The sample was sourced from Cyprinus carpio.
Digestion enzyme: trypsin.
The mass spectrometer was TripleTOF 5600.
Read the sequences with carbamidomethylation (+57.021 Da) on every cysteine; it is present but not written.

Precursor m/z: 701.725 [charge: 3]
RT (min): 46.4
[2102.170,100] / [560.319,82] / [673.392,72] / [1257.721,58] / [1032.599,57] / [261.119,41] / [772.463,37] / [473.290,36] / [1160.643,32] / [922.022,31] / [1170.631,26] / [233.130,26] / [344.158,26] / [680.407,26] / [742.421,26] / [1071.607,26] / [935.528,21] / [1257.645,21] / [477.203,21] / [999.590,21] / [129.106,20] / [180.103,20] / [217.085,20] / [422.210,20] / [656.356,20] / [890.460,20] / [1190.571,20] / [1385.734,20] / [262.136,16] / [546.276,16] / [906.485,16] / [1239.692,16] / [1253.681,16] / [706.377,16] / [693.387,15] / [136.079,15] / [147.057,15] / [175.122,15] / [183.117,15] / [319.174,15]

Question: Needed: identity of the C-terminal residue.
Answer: R, arginine.

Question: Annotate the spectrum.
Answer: y1 = 175.122, y4 = 473.290, y5 = 560.319, y6 = 673.392, y7 = 772.463, y8 = 935.528, y9 = 1032.599, y11 = 1160.643, y13²⁺ = 693.387, y17²⁺ = 922.022, b4 = 477.203, b10 = 1071.607, y12-H2O = 1239.692, a2 = 233.130

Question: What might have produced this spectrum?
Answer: LM[Oxidation]SELKKPGAPYVLSLANR
Match confidence: 0.99

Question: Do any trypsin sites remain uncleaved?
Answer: Missed cleavages: 1; C-terminal to K6.

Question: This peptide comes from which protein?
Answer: Serpin B6 (A0A8C1Q350), residues 194 to 212; number of other genes with the same peptide: 44.

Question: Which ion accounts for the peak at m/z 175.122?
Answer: m/z 175.122 is y1: the last residue (R), charge 1+.

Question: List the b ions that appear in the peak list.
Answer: b4 and b10.